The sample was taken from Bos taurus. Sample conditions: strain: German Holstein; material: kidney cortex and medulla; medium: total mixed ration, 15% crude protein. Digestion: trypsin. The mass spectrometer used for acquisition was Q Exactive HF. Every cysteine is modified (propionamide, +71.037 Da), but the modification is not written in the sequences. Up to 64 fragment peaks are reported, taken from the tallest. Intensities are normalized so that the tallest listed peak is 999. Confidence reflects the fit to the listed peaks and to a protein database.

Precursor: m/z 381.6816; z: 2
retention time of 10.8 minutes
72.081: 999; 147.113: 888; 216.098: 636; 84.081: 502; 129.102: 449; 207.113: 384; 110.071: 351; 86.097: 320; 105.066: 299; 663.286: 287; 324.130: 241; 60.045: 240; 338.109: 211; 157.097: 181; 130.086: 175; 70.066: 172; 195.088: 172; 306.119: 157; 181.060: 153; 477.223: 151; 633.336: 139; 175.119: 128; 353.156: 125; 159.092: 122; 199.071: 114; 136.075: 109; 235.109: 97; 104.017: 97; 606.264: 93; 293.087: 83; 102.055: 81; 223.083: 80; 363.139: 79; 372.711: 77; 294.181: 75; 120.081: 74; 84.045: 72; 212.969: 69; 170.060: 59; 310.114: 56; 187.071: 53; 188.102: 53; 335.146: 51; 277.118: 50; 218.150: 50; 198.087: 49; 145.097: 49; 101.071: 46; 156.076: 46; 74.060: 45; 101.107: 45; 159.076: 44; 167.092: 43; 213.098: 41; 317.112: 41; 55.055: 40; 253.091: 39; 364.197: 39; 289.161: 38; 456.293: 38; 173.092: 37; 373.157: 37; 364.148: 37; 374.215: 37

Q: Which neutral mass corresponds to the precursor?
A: The expression (m/z − 1.00728) × 2 evaluates to 761.349 Da.

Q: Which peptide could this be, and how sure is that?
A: VGEGMNR 98%

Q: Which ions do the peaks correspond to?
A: 72.081 = immonium V | 84.045 = immonium E-H2O | 102.055 = immonium E | 129.102 = a(2)+ | 157.097 = b(2)+ | 175.119 = y(1)+ | 289.161 = y(2)+ | 477.223 = y(4)+ | 606.264 = y(5)+ | 663.286 = y(6)+

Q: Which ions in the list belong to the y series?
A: y1, y2, y4, y5 and y6.

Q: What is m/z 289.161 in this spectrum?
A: The ion y(2)+ accounts for m/z 289.161: the last 2 residues (NR), charge 1+.

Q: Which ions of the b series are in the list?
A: b2.